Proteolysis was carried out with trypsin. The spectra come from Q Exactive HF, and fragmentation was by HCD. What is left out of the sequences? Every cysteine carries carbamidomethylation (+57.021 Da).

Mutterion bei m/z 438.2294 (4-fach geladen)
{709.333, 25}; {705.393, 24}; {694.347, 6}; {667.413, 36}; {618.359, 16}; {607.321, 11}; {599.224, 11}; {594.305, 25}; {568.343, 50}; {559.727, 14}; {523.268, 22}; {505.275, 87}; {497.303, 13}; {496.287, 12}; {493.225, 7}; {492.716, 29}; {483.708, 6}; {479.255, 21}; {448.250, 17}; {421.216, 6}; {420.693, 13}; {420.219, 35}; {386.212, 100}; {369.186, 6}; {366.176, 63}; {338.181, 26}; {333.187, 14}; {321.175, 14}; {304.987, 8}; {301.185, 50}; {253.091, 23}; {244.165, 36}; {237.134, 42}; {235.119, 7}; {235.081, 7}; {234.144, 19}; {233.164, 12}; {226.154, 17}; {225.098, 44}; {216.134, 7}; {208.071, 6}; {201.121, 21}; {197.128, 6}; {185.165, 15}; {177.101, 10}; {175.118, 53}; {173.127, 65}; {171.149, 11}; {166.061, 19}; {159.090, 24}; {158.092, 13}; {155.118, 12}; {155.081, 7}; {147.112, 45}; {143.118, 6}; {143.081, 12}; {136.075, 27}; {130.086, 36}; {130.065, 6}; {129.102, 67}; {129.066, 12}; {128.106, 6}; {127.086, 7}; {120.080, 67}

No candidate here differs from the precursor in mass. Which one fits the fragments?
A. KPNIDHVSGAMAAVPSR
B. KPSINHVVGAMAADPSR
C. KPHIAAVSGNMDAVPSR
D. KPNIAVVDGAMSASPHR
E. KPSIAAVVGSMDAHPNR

Candidate E.

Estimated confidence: 99%
Peak annotations:
158.09: y1-NH3
175.12: y1
226.15: b2
369.19: y3-NH3
386.21: y3
420.69: y7 2+
483.71: y9-H2O 2+
492.72: y9 2+
497.30: b5
523.27: y4
568.34: b6
594.31: y5
667.41: b7
709.33: y6